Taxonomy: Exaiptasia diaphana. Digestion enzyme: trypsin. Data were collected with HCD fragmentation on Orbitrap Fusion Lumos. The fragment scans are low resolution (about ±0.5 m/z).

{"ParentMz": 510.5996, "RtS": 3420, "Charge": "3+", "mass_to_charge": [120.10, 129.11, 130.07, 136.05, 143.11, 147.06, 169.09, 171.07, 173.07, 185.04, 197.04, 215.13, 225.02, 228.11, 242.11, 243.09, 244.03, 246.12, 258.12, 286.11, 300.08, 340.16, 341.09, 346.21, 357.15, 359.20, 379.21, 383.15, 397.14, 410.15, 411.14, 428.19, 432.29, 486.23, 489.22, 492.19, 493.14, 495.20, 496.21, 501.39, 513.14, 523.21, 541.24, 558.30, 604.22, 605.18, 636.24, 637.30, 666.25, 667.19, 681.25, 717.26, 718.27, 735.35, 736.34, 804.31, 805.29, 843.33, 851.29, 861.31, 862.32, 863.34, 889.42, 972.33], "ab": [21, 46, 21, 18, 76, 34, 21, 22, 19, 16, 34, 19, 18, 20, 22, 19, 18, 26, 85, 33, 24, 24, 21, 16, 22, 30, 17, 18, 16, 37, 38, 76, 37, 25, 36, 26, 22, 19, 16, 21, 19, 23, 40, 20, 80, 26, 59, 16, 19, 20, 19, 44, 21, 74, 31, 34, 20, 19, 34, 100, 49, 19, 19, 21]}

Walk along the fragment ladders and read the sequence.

The neutral mass is 1528.777 Da for the 3+ precursor at m/z 510.5996.

y ladder, starting at 19.018 for water plus a proton, read from the C-terminus:
y1 147.06: +128.04 = K/Q
y2 246.12: +99.06 = V
y4 489.22: +243.10 = possibly D + K/Q, or E + N, or G + W, or R + S (order not shown)
y5 604.22: +115.00 = D
y6 717.26: +113.04 = L/I
y7 804.31: +87.05 = S
y8 861.31: +57.00 = G
MH+ minus the last y ion: 668.47 = residues not identified by this step

b ladder, starting at 1.007 for a proton, read from the N-terminus:
b2 242.11: +241.10 = possibly K/Q + L/I (order not shown)
b3 357.15: +115.04 = D
b4 428.19: +71.04 = A
b5 541.24: +113.05 = L/I

From b 541.24, y 861.31 and the neutral mass: 128.24 = K/Q

Sequence with mass gaps: [241.10]DAL(K/Q)GSLD[243.10]V(K/Q). Leu and Ile weigh the same, so both are written L.

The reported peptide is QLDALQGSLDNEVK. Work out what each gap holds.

The gap of 241.10 is QL, calculated 241.143.
The gap of 243.10 is NE, calculated 243.086.
The whole peptide comes to 1528.773 Da, against 1528.777 measured.

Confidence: almost certain
Peak labels:
- y1, 147.06
- y2, 246.12
- y4, 489.22
- y5, 604.22
- y6, 717.26
- y6^2, 359.20
- y7, 804.31
- y8, 861.31
- y9^2, 495.20
- b2, 242.11
- b3, 357.15
- b4, 428.19
- b5, 541.24
- y1-H2O, 129.11
- y2-H2O, 228.11
- y8-H2O, 843.33
- y9-H2O^2, 486.23
- b4-H2O, 410.15
- b4-NH3, 411.14
- b5-H2O, 523.21
- y5 iso1, 605.18
- y6 iso1, 718.27
- y7 iso1, 805.29
- y8 iso1, 862.32